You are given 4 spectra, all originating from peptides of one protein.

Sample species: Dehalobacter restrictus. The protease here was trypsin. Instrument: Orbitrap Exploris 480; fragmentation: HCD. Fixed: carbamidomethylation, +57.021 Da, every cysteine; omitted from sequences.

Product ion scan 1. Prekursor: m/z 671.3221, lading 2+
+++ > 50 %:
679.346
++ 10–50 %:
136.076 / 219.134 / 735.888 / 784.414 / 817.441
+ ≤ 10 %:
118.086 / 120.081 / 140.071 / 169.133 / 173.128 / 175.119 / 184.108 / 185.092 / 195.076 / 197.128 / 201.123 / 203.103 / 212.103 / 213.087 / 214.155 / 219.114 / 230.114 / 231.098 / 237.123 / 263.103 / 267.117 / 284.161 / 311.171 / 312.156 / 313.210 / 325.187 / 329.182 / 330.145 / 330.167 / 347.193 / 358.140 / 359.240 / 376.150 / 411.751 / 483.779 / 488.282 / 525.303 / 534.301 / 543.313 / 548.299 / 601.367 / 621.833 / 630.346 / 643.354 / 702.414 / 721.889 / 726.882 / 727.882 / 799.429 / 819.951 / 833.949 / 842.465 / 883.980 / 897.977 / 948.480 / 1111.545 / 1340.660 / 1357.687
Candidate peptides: {"ETYMDTIEALR": "99%"}
Peak annotations: 136.076 [immonium Y]; 175.119 [y1]; 203.103 [a2]; 213.087 [b2-H2O]; 231.098 [b2]; 312.156 [int(DTI-H2O)]; 330.167 [int(DTI)]; 359.240 [y3]; 376.150 [b3-H2O]; 488.282 [y4]; 601.367 [y5]; 702.414 [y6]; 799.429 [y7-H2O]; 817.441 [y7]; 948.480 [y8]; 1111.545 [y9]

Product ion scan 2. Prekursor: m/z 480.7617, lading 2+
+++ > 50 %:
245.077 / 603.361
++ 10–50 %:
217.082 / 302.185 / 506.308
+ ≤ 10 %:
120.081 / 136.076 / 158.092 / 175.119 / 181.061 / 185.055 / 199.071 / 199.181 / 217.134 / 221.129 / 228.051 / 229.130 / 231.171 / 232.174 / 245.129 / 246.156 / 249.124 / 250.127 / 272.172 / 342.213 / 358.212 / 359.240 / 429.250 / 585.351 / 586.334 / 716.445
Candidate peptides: {"DEIPFLAR": "99%"}
Peak annotations: 120.081 [immonium F]; 158.092 [y1-NH3]; 175.119 [y1]; 217.082 [a2]; 217.134 [int(PF-CO)]; 229.130 [y2-NH3]; 245.077 [b2]; 245.129 [int(PF)]; 246.156 [y2]; 302.185 [y5 2+]; 342.213 [y3-NH3]; 358.212 [int(IPF)]; 359.240 [y3]; 429.250 [int(PFLA)]; 506.308 [y4]; 586.334 [y5-NH3]; 603.361 [y5]; 716.445 [y6]

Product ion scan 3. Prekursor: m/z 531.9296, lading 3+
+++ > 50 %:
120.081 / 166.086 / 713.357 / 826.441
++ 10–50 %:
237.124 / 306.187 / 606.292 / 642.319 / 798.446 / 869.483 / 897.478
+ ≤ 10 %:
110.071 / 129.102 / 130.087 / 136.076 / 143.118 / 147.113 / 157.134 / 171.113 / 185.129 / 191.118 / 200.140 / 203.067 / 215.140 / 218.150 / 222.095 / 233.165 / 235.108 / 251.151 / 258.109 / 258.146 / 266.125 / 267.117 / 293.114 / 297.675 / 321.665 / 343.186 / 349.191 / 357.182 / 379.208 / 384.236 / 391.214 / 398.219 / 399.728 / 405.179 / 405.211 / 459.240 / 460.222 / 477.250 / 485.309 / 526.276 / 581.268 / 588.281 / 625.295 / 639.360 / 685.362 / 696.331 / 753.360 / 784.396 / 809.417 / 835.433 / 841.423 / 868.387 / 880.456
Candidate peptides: {"FIHQLSDFEQMAK": "99%"}
Peak annotations: 110.071 [immonium H]; 120.081 [immonium F]; 129.102 [y1-H2O]; 130.087 [y1-NH3]; 147.113 [y1]; 200.140 [y2-H2O]; 218.150 [y2]; 233.165 [a2]; 349.191 [y3]; 379.208 [int(IHQ)]; 398.219 [b3]; 405.179 [int(FEQ)]; 459.240 [y4-H2O]; 460.222 [y4-NH3]; 477.250 [y4]; 526.276 [b4]; 588.281 [y5-H2O]; 606.292 [y5]; 639.360 [b5]; 753.360 [y6]; 841.423 [b7]; 868.387 [y7]

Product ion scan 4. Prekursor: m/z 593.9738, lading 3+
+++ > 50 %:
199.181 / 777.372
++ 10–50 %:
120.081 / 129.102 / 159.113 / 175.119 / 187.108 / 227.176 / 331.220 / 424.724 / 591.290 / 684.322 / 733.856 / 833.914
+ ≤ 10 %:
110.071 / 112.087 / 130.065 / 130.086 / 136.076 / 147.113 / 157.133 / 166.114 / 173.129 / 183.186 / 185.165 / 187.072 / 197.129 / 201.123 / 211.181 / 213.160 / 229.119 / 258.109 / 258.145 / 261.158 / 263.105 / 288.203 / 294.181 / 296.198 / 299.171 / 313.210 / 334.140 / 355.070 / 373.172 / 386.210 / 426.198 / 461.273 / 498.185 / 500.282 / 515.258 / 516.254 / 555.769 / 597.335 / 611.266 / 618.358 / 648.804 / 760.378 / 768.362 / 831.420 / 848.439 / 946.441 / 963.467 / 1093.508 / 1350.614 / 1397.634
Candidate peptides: {"IISVADAFDAMISDRR": "99%"}
Peak annotations: 112.087 [immonium R-NH3]; 120.081 [immonium F]; 159.113 [int(SV-CO)]; 166.114 [y2 2+]; 173.129 [int(IS-CO)]; 175.119 [y1]; 187.072 [int(AD)]; 187.108 [int(SV)]; 199.181 [a2]; 201.123 [int(IS)]; 227.176 [b2]; 258.109 [int(ADA)]; 258.145 [int(SVA)]; 263.105 [int(FD)]; 296.198 [b3-H2O]; 313.210 [y2-H2O]; 331.220 [y2]; 334.140 [int(DAF)]; 373.172 [int(SVAD)]; 424.724 [y7 2+]; 516.254 [y4-NH3]; 555.769 [y9 2+]; 591.290 [y10 2+]; 648.804 [y11 2+]; 684.322 [y12 2+]; 733.856 [y13 2+]; 760.378 [y6-NH3]; 768.362 [y14-H2O 2+]; 777.372 [y14 2+]; 831.420 [y7-NH3]; 833.914 [y15 2+]; 848.439 [y7]; 946.441 [y8-NH3]; 963.467 [y8]; 1093.508 [y9-NH3]; 1350.614 [y12-NH3]

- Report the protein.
  Stage 0 sporulation protein A homolog (GQ588_13725, A0A857DLD9).

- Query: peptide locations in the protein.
  ETYMDTIEALR (304-314), DEIPFLAR (428-435), IISVADAFDAMISDRR (436-451), FIHQLSDFEQMAK (481-493).

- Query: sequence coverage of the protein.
  10%, that is 48 of 500 residues.